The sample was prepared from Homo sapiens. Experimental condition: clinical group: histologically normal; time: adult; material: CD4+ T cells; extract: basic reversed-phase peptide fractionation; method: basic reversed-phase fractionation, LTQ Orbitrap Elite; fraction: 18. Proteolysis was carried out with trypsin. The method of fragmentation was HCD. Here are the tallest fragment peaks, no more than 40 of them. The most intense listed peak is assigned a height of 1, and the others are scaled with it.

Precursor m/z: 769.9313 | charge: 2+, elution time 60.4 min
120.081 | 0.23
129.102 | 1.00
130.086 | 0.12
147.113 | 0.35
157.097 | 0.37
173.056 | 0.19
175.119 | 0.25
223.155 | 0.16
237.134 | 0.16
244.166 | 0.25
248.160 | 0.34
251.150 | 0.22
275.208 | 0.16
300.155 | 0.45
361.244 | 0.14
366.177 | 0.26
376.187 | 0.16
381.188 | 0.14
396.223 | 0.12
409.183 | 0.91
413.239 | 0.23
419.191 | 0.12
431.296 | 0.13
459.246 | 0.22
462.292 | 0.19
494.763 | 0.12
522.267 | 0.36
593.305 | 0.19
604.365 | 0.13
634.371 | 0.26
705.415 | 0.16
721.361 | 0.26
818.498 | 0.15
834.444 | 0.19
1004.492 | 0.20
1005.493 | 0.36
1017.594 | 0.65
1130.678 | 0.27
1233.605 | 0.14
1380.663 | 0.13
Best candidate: [+43.0058]-EVHLAQLTAATLTK
Estimated probability: 0.99
Mods: carbamylation on the N-terminus
Precursor mass error: +1.1 ppm
Protein match: Intermembrane lipid transfer protein VPS13A (VPS13A, Q96RL7)
Taxon: Homo sapiens
Neutral mass: 1537.848 Da
Residues whose order the peaks leave open: none
Interpreted peaks:
y1-18 129.10
b3 409.18
y10 1017.59
b4 522.27
y1 147.11
y2 248.16
y11 1130.68
y12^2 634.37
b6 721.36
internal HL 251.15
b8-18^2 459.25
b7 834.44
b1 173.06
y4 462.29
b5 593.31
y7 705.42
internal VH 237.13
internal HL-28 223.16
y8 818.50
y3 361.24
a3 381.19
y6 604.37
y1-17 130.09
b9-18^2 494.76